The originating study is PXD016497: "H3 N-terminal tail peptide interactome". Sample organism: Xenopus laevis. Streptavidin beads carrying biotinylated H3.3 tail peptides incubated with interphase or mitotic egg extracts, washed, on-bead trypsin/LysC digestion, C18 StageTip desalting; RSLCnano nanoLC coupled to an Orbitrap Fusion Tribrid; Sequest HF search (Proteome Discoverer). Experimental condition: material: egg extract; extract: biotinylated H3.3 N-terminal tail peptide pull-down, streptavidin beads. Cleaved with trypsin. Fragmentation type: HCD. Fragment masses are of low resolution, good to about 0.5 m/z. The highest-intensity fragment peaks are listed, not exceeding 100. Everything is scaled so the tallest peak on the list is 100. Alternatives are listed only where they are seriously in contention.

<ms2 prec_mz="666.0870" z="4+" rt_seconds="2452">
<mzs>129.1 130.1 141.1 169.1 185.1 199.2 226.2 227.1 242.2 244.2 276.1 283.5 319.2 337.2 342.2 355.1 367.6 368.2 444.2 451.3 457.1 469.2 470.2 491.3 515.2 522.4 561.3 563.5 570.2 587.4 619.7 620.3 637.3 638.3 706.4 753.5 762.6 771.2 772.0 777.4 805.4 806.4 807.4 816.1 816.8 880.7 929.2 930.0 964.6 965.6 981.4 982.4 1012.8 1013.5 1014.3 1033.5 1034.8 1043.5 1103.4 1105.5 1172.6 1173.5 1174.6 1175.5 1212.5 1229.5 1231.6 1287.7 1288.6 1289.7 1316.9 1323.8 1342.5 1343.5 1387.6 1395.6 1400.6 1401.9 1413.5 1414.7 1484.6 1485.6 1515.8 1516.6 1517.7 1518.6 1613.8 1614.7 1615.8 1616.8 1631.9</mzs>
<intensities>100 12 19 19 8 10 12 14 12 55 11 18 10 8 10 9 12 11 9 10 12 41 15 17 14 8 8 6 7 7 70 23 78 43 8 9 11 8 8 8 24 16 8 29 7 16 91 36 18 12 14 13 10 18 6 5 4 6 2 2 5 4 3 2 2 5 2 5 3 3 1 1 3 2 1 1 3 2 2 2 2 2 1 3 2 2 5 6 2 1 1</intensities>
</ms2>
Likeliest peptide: KAAPTPAPAPEDDLDESEKALAAEPK, probability 50% / KATPAPAPAPEDDLDESEKALAAEPK, probability 50%
The evidence is split between these peptides.
Peak labels for the first candidate: 244.2 y2, 444.2 y4, 515.2 y5, 1043.5 y10, 522.4 y10²⁺, 1172.6 y11, 1287.7 y12, 1400.6 y13, 1515.8 y14, 816.1 y15²⁺, 880.7 y16²⁺, 929.2 y17²⁺, 619.7 y17³⁺, 964.6 y18²⁺, 1012.8 y19²⁺, 1231.6 y24²⁺, 368.2 b4, 185.1 b4²⁺, 469.2 b5, 283.5 b6²⁺, 637.3 b7, 319.2 b7²⁺, 367.6 b8²⁺, 805.4 b9, 129.1 y1-H2O, 226.2 y2-H2O, 227.1 y2-NH3, 355.1 y3-H2O, 1613.8 y15-NH3, 451.3 b5-H2O, 620.3 b7-NH3, 706.4 a8, 777.4 a9, 470.2 b5 isotope, 638.3 b7 isotope, 806.4 b9 isotope, 1173.5 y11 isotope, 1288.6 y12 isotope